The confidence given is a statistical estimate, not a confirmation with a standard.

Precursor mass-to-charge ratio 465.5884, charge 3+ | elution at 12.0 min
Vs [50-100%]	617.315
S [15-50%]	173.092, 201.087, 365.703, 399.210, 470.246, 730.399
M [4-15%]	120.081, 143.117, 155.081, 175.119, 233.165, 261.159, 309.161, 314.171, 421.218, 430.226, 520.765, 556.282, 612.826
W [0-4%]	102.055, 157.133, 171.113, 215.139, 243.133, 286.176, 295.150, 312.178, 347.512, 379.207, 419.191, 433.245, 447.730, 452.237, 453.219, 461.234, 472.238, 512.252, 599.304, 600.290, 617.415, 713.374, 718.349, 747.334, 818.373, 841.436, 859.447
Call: GIIAPADNTNRPR
Posterior probability: 0.90
Modified residues: none | Molecular formula: C58H99N21O19 | Monoisotopic mass: 1393.7426 Da | Mass error: +0.5 ppm | Matched intensity: 10% | Bond coverage: 6 of 12 | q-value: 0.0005 | Measured neutral mass: 1393.743 Da | Order taken from the database: G1-I2, A6-D7, N8-P12
Fragment matches: a2 143.117, b2 171.113, y1 175.119, y6^2+ 379.207, y8^2+ 472.238, y9-17^2+ 512.252, y9^2+ 520.765, y10^2+ 556.282, y11^2+ 612.826
Likely co-fragmented peptide: AEIFASHR [z=2] - b2 201.087, y2 312.178, b3 314.171, y3 399.210, y4 470.246, y5 617.315, y6 730.399, y7 859.447

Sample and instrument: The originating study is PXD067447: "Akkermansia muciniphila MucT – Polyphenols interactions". Organism(s): Akkermansia muciniphila ATCC BAA-835. The sample: strain: MucT (ATCC BAA-835); material: cells; medium: basal medium; treatment: vehicle control; time: 21 h. Peptides were produced with trypsin as the protease. The spectra come from Orbitrap Exploris 480, and fragmentation was by HCD.